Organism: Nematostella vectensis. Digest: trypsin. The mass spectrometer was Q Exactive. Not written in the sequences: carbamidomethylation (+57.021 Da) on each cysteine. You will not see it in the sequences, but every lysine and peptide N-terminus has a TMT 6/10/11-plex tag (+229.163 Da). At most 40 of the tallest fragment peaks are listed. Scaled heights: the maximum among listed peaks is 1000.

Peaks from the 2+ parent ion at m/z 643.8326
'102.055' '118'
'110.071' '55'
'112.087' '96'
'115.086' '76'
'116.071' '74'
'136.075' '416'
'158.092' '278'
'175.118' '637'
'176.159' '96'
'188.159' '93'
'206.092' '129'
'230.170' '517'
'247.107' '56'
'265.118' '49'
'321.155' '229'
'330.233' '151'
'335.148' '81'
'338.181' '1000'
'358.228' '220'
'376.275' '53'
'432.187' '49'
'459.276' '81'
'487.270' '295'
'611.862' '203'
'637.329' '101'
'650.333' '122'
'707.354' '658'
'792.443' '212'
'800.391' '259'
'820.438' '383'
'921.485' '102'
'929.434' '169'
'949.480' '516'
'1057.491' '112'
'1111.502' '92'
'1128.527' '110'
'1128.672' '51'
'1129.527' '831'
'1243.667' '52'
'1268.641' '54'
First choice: QEYGIEYR (confidence 99%)
Molecular formula: C55[13C]4H88N13[15N]O18 | Precursor neutral mass: 1285.651 Da
Peak labels:
'102.055' '118' "imm. E"
'110.071' '55' "n/a"
'112.087' '96' "imm. R-NH3"
'115.086' '76' "n/a"
'116.071' '74' "n/a"
'136.075' '416' "imm. Y"
'158.092' '278' "y1-NH3"
'175.118' '637' "y1"
'176.159' '96' "n/a"
'188.159' '93' "n/a"
'206.092' '129' "n/a"
'230.170' '517' "cleaved tag"
'247.107' '56' "n/a"
'265.118' '49' "n/a"
'321.155' '229' "y2-NH3"
'330.233' '151' "a1"
'335.148' '81' "n/a"
'338.181' '1000' "y2"
'358.228' '220' "b1"
'376.275' '53' "n/a"
'432.187' '49' "n/a"
'459.276' '81' "a2"
'487.270' '295' "b2"
'611.862' '203' "n/a"
'637.329' '101' "y5"
'650.333' '122' "b3"
'707.354' '658' "b4"
'792.443' '212' "a5"
'800.391' '259' "y6"
'820.438' '383' "b5"
'921.485' '102' "a6"
'929.434' '169' "y7"
'949.480' '516' "b6"
'1057.491' '112' "n/a"
'1111.502' '92' "n/a"
'1128.527' '110' "n/a"
'1128.672' '51' "n/a"
'1129.527' '831' "n/a"
'1243.667' '52' "n/a"
'1268.641' '54' "n/a"